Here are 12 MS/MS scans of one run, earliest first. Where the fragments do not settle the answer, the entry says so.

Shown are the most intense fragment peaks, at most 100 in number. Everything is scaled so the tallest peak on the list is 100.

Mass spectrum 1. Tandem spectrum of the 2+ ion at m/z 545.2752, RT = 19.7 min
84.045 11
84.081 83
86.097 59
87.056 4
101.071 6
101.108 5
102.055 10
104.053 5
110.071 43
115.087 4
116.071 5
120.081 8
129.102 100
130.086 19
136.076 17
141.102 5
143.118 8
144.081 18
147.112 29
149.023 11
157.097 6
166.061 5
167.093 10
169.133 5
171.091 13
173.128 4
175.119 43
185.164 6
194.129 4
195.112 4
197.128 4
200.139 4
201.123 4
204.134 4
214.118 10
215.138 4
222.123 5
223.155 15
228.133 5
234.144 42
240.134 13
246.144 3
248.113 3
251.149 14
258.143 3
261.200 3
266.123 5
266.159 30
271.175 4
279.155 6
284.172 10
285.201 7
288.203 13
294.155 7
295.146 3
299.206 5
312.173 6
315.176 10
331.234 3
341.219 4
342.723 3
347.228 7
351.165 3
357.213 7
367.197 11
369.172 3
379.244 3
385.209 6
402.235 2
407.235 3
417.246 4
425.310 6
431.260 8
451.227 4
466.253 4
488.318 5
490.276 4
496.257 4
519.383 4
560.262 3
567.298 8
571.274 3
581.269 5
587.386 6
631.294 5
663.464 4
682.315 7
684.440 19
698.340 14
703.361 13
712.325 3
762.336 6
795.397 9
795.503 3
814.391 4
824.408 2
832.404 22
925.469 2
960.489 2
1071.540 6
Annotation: 129.102 (a2+) | 86.097 (imm. L/I) | 175.119 (y1+) | 110.071 (imm. H) | 698.340 (y6-CH4SO+) | 214.118 (b3+) | 567.298 (y5-CH4SO+) | 157.097 (b2+) | 312.173 (y2+) | 762.336 (y6+) | 228.133 (internal-GGI) | 104.053 (imm. M) | 631.294 (y5+) | 496.257 (y4-CH4SO+) | 560.262 (y4+) | 295.146 (y2-NH3+) | 925.469 (y9-CH4SO+)
First choice: VGGIMATM[+15.9949]HR at M+1, probability 0.55

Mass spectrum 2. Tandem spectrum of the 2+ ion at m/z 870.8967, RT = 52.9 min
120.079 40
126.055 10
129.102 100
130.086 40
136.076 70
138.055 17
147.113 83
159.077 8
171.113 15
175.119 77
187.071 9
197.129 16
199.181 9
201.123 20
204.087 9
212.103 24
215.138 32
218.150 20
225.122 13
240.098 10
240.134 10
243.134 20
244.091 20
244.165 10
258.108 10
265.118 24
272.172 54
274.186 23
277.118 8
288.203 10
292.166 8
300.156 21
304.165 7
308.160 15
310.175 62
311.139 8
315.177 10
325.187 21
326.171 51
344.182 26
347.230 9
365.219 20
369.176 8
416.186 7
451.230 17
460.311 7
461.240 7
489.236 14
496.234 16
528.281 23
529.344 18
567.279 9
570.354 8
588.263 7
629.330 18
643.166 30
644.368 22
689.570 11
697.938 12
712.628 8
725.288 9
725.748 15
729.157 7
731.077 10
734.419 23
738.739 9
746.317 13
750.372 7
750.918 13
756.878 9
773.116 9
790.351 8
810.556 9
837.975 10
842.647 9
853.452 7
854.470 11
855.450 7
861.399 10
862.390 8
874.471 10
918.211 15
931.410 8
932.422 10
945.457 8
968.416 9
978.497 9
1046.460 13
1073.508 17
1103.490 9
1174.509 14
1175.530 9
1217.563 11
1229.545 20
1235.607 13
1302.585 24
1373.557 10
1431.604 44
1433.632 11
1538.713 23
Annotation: 129.102 (y1-H2O+) | 147.113 (y1+) | 136.076 (imm. Y) | 310.175 (y2+) | 1431.604 (b14+) | 130.086 (y1-NH3+) | 120.079 (imm. F) | 1302.585 (b13+) | 1538.713 (y14+) | 496.234 (y4+) | 1174.509 (b11+) | 240.098 (internal-EAG-H2O) | 258.108 (internal-EAG) | 567.279 (y5+) | 931.410 (b9+) | 862.390 (precursor-NH3++) | 292.166 (y2-H2O+) | 416.186 (b4+)
First choice: SN[+0.9840]GRPEFAANEAGEYK, probability 0.95
Share of listed intensity explained: 32%

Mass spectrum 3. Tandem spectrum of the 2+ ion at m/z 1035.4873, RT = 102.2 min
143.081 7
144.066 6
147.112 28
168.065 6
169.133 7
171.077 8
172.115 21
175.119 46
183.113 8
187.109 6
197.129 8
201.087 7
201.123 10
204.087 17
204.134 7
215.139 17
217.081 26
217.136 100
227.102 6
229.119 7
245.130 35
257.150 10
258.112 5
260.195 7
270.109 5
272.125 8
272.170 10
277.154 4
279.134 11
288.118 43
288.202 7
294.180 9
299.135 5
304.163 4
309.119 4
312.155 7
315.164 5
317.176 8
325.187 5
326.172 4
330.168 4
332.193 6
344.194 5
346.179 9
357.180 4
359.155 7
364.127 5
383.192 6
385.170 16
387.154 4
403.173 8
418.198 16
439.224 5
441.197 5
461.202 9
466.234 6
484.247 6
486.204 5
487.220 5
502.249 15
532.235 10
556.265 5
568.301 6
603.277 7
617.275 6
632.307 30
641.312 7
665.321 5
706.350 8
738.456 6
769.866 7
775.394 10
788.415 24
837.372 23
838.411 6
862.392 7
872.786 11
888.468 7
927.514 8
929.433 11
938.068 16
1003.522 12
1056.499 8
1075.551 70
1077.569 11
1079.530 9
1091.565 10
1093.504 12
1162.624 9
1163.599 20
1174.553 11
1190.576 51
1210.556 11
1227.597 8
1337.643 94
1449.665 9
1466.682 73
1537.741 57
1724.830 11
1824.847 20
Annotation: 217.136 (a2+) | 1337.643 (y11+) | 1466.682 (y12+) | 1075.551 (y9+) | 1537.741 (y13+) | 1190.576 (y10+) | 288.118 (internal-TDA) | 245.130 (b2+) | 632.307 (y5+) | 147.112 (y1+) | 217.081 (internal-TD) | 788.415 (y6+) | 1824.847 (y16+) | 215.139 (internal-IT) | 201.123 (internal-TV) | 532.235 (b5+) | 461.202 (b4+) | 1449.665 (y12-NH3+) | 346.179 (b3+) | 183.113 (internal-TV-H2O) | 197.129 (internal-IT-H2O) | 359.155 (internal-TDAA) | 229.119 (internal-ID) | 201.087 (internal-AE) | 862.392 (y15++) | 143.081 (internal-AA) | 603.277 (b6+) | 270.109 (internal-TDA-H2O)
First choice: MITDAAEFDSTVRPC[+57.0215]IDK at M+1, probability 0.99
Share of listed intensity explained: 55%

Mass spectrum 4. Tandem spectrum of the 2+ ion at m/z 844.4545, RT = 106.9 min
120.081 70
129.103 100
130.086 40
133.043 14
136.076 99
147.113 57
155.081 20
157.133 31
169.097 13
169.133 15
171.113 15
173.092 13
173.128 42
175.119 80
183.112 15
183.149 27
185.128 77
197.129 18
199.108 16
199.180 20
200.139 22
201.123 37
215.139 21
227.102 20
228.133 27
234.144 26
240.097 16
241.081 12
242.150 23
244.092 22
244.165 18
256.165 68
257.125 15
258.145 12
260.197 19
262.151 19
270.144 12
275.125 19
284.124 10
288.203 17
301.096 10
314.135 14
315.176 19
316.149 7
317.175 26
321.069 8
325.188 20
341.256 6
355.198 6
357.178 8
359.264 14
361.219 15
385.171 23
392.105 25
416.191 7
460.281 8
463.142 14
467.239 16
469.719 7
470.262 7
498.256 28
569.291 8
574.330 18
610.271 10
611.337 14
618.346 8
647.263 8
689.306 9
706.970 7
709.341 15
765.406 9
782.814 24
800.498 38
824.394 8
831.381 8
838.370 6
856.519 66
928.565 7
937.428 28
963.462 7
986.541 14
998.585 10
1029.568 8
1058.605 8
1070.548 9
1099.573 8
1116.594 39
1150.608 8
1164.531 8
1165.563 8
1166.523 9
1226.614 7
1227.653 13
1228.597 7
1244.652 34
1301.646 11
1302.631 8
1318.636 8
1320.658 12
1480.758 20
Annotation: 129.103 (y1-H2O+) | 185.128 (b2+) | 256.165 (b3+) | 856.519 (y8+) | 147.113 (y1+) | 130.086 (y1-NH3+) | 157.133 (a2+) | 133.043 (imm. C(cam)) | 359.264 (y3+) | 998.585 (y10+) | 689.306 (b6+) | 831.381 (b8+) | 1318.636 (y12+) | 341.256 (y3-H2O+)
First choice: LAAIC[+57.0215]C[+57.0215]AAPESAIIVK at M+1, probability 0.65

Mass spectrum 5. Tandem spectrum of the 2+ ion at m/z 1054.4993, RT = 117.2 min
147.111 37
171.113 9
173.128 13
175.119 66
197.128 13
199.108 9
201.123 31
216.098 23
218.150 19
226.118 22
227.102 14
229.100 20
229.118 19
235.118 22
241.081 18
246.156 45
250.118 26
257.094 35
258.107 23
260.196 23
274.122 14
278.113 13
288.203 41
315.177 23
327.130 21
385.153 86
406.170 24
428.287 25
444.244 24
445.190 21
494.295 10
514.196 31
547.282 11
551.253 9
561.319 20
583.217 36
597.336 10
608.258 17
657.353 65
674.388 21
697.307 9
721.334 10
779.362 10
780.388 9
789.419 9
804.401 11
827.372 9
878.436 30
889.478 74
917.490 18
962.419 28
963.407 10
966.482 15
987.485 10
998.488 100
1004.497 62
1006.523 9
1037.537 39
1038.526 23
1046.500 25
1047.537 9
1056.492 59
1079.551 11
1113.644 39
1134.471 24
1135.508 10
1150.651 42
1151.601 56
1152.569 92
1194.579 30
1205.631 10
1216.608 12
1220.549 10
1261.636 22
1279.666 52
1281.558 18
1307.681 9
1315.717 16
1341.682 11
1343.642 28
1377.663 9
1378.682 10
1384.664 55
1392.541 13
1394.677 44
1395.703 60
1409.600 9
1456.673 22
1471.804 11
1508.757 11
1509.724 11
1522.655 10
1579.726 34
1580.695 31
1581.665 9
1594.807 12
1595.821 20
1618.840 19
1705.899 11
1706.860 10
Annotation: 385.153 (b3+) | 889.478 (y7+) | 175.119 (y1+) | 657.353 (y5-NH3+) | 1004.497 (y8+) | 1279.666 (y10+) | 1394.677 (y11+) | 288.203 (y2+) | 583.217 (b5-H2O+) | 257.094 (b2+) | 514.196 (b4+) | 444.244 (internal-SIDK) | 1261.636 (y10-H2O+) | 445.190 (internal-ESID) | 674.388 (y5+) | 1595.821 (y13+ iso1) | 229.100 (a2+) | 1594.807 (y13+) | 987.485 (y8-NH3+) | 1377.663 (y11-NH3+)
First choice: C[+39.9949]LQESIDKFDSQKEELR, probability 0.75

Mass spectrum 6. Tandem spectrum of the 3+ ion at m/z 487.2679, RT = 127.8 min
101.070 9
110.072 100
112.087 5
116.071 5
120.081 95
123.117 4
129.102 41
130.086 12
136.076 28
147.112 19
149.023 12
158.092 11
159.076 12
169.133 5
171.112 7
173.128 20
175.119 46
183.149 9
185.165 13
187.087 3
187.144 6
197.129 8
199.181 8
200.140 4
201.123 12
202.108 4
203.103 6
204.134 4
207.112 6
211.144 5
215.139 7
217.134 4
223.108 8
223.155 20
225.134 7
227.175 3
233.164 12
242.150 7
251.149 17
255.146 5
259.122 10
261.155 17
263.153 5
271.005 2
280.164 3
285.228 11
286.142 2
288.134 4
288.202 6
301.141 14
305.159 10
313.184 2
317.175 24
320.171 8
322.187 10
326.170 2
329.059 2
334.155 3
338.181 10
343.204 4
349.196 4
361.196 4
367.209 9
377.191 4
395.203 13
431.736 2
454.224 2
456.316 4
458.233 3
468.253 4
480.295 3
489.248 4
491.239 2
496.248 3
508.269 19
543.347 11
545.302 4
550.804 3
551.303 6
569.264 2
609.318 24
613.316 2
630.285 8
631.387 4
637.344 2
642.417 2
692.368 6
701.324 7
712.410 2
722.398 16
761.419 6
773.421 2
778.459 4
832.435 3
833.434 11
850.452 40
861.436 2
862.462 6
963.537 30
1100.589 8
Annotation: 110.072 (imm. H) | 120.081 (imm. F) | 175.119 (y1+) | 850.452 (y6+) | 963.537 (y7+) | 609.318 (y4+) | 173.128 (internal-SL-CO) | 223.155 (internal-LH-CO) | 508.269 (y3+) | 251.149 (internal-LH) | 722.398 (y5+) | 395.203 (internal-GSLH) | 201.123 (internal-SL) | 159.076 (b2+) | 158.092 (y1-NH3+) | 833.434 (y6-NH3+) | 322.187 (y2+) | 338.181 (internal-SLH) | 305.159 (y4++) | 101.070 (imm. Q) | 320.171 (internal-SLH-H2O) | 1100.589 (y8+) | 197.129 (internal-LT-H2O) | 215.139 (internal-LT) | 242.150 (internal-IQ) | 187.144 (internal-LT-CO) | 551.303 (y8++ iso1) | 112.087 (imm. R-NH3) | 288.134 (internal-TW) | 468.253 (a5+) | 550.804 (y8++) | 334.155 (internal-WF) | 496.248 (b5+) | 832.435 (y6-H2O+) | 491.239 (y3-NH3+)
First choice: TGSLHIQLTWFR at M+1, probability 0.99
Share of listed intensity explained: 57%

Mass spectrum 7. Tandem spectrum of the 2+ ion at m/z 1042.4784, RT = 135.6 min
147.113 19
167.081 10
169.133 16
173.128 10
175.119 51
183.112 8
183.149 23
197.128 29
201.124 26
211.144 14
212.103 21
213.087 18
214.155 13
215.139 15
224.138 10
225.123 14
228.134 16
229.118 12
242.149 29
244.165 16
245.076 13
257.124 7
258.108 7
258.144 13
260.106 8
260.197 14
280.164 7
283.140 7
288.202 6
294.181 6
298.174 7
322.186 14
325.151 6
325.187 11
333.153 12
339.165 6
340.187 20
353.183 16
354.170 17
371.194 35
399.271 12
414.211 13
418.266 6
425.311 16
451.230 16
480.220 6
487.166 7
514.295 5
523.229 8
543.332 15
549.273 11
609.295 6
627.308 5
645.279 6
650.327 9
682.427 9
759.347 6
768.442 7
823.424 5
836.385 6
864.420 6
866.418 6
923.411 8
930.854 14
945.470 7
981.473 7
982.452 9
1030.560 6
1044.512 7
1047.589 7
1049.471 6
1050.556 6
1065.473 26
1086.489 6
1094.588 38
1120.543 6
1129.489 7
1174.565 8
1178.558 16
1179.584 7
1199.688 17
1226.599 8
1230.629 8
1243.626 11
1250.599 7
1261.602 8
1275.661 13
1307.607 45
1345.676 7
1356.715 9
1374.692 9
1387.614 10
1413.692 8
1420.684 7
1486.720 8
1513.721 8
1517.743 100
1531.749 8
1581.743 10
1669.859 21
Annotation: 1517.743 (y13-CH4SO+) | 175.119 (y1+) | 1307.607 (y11-CH4SO+) | 371.194 (b3+) | 242.149 (b2+) | 354.170 (b3-NH3+) | 353.183 (b3-H2O+) | 1178.558 (y10-CH4SO+) | 225.123 (b2-NH3+) | 214.155 (a2+) | 549.273 (y4+) | 1581.743 (y13+) | 224.138 (b2-H2O+) | 650.327 (y5+) | 982.452 (y8+) | 1420.684 (y12-CH4SO+) | 1129.489 (y9+)
First choice: QLEMPIEIM[+15.9949]C[+57.0215]TATC[+57.0215]ITR at M+1, probability 0.90
Share of listed intensity explained: 31%

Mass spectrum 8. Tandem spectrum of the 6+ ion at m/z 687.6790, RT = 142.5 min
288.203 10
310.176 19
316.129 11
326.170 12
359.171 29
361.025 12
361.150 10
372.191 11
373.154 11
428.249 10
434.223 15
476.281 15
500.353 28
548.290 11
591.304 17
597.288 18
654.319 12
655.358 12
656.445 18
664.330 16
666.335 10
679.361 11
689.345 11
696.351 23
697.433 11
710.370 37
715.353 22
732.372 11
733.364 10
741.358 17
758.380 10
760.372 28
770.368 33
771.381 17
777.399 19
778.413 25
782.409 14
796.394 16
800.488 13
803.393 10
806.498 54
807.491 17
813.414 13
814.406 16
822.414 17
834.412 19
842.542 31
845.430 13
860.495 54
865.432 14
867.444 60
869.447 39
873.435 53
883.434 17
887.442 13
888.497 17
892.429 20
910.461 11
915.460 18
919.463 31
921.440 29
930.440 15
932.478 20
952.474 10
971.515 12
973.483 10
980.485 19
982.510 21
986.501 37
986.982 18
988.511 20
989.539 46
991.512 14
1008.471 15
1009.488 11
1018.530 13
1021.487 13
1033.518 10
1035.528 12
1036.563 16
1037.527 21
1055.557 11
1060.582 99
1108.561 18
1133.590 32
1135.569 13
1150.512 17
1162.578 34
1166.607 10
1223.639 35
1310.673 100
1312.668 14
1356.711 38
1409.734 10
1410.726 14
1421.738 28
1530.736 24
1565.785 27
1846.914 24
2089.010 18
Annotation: 1310.673 (y11+) | 1060.582 (y9+) | 860.495 (y7+) | 989.539 (y8+) | 1223.639 (y10+) | 359.171 (internal-NPF) | 1530.736 (b27++) | 1846.914 (b32++) | 1410.726 (y12+ iso1) | 697.433 (y6+) | 428.249 (y4+) | 1409.734 (y12+) | 1166.607 (y31+++) | 361.150 (b3-H2O+)
First choice: YTNPFNPPIGHLHDPALQHQFSAQVSYAEYLRPSPK at M+1, probability 0.55 / YTNPFN[+0.9840]PPIGHLHDPALQHQFSAQVSYAEYLRPSPK, probability 0.15 / YTNPFNPPIGHLHDPALQHQ[+0.9840]FSAQVSYAEYLRPSPK, probability 0.10 / YTNPFNPPIGHLHDPALQHQFSAQ[+0.9840]VSYAEYLRPSPK, probability 0.05
Deamidation and a 13C precursor both add about 1 Da.

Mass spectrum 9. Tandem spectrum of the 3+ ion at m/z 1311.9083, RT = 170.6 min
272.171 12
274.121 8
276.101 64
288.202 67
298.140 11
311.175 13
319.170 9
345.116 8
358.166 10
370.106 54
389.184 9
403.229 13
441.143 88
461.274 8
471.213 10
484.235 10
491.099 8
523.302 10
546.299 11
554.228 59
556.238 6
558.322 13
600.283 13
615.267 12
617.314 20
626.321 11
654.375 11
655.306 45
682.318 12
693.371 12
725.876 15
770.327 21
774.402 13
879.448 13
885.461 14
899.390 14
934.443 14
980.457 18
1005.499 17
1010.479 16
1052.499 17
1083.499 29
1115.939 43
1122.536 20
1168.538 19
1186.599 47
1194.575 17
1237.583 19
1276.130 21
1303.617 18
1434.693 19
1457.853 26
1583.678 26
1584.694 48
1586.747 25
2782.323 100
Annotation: 276.101 (b3+) | 1584.694 (y14+ iso1) | 655.306 (y5+) | 1083.499 (y9+) | 1583.678 (y14+) | 770.327 (y6+) | 899.390 (y7+) | 389.184 (b4+)
First choice: M[+15.9949]GAISQTNC[+57.0215]NFAGSHVGVSIGEDGPSQMALEDMAMFR at M+2, probability 0.25 / M[+15.9949]GAISQTN[+0.9840]C[+57.0215]NFAGSHVGVSIGEDGPSQMALEDMAMFR at M+1, probability 0.15 / M[+15.9949]GAISQTNC[+57.0215]N[+0.9840]FAGSHVGVSIGEDGPSQMALEDMAMFR at M+1, probability 0.10 / M[+15.9949]GAISQTNC[+57.0215]NFAGSHVGVSIGEDGPSQ[+0.9840]MALEDMAMFR at M+1, probability 0.05
Deamidation and a 13C precursor both add about 1 Da.

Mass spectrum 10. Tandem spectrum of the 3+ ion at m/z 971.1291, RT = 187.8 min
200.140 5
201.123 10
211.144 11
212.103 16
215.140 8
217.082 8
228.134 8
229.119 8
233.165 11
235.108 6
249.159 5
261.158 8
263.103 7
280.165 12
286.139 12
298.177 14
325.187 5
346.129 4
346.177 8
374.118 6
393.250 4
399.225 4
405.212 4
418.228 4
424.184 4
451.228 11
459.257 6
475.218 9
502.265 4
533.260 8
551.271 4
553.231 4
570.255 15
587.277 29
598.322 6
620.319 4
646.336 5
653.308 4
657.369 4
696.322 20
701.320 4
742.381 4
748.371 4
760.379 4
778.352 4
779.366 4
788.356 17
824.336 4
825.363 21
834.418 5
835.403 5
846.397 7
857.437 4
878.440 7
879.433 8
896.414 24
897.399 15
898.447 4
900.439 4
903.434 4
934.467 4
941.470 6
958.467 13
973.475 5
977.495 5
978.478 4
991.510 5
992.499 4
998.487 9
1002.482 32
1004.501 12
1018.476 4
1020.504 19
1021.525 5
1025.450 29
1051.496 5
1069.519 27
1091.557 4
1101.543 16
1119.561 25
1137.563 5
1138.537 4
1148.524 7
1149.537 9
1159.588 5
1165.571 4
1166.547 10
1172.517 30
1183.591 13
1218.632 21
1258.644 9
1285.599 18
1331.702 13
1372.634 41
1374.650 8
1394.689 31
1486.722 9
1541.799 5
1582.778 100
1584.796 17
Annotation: 1002.482 (y9+) | 587.277 (y5+) | 1069.519 (b9+) | 788.356 (y7+) | 570.255 (y5-NH3+) | 1166.547 (b10-H2O+) | 998.487 (b8+) | 1149.537 (y10-NH3+ iso1) | 1148.524 (y10-NH3+) | 835.403 (y22+++) | 502.265 (b4-H2O+) | 701.320 (y6+) | 1138.537 (y20++)
First choice: YDKIDYTVADFDSIVYTISNPNNDK at M+1, probability 0.90
Share of listed intensity explained: 16%

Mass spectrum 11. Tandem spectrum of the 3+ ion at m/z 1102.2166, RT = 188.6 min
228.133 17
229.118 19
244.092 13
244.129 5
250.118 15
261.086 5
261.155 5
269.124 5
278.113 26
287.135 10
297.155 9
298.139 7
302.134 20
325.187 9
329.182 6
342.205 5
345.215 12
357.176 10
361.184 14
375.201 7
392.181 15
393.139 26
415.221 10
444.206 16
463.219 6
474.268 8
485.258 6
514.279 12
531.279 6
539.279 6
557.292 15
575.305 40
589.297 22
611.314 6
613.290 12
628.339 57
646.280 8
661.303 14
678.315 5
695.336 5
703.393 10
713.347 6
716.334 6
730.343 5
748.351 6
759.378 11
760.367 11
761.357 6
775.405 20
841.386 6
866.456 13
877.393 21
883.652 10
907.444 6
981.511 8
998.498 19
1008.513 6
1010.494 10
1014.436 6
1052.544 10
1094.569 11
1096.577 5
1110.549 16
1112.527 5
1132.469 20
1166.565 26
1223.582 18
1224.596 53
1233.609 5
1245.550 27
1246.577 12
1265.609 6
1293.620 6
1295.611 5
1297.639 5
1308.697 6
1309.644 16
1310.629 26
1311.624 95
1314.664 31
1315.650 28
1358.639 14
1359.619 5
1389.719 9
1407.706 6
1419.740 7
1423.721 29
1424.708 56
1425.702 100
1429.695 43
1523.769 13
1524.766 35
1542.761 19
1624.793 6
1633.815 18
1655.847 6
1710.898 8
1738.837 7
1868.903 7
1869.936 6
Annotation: 575.305 (y5+) | 393.139 (b3+) | 278.113 (b2+) | 250.118 (a2+) | 557.292 (y5-H2O+) | 866.456 (y7+) | 1094.569 (y9+) | 703.393 (y6+) | 1419.740 (y12-NH3+) | 539.279 (y9-NH3++) | 1869.936 (y16+) | 1308.697 (y11+) | 261.086 (b2-NH3+) | 1096.577 (y19-H2O++)
First choice: NYDVQTQSGTINISQAFQTLLDYKPTTEK at M+1, probability 0.75 / NYDVQTQSGTINISQAFQ[+0.9840]TLLDYKPTTEK, probability 0.10
Deamidation and a 13C precursor both add about 1 Da.

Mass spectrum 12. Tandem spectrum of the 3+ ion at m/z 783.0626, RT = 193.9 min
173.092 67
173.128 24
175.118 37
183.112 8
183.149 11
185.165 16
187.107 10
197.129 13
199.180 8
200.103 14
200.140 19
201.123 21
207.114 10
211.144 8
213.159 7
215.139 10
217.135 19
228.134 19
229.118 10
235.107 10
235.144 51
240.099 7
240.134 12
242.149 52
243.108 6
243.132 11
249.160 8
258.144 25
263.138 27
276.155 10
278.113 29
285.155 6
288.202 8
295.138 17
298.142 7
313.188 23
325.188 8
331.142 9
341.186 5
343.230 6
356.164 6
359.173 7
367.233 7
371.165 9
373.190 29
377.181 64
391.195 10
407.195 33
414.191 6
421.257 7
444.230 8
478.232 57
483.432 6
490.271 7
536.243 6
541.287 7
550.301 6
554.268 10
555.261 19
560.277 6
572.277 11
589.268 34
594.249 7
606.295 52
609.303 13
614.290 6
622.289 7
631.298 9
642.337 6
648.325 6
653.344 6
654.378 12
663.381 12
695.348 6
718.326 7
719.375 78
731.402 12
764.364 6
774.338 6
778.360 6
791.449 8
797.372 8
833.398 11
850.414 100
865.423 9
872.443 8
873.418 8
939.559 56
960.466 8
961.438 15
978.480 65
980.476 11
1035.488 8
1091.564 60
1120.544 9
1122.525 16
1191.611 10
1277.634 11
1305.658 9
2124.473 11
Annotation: 719.375 (y6+) | 377.181 (b3+) | 478.232 (y4+) | 606.295 (y5+) | 235.144 (a2+) | 589.268 (y5-NH3+) | 407.195 (y3+) | 263.138 (b2+) | 258.144 (y2-H2O+) | 313.188 (internal-IQA) | 295.138 (y5-NH3++) | 1122.525 (b11-H2O+) | 276.155 (y2+) | 391.195 (internal-YNL) | 331.142 (internal-QAM) | 444.230 (internal-IQAM) | 1035.488 (b10-H2O+) | 490.271 (b4+) | 359.173 (b3-H2O+) | 243.108 (internal-GQG) | 285.155 (internal-NLG)
First choice: VYNLGTGQGYSVLQM[+15.9949]IQAMEK at M+1, probability 0.85
Share of listed intensity explained: 32%

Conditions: Derived from Schistosoma mansoni. Recorded for this sample: material: male head; time: adult, 45 days after mouse infection; sex: male. The proteins were cleaved with trypsin.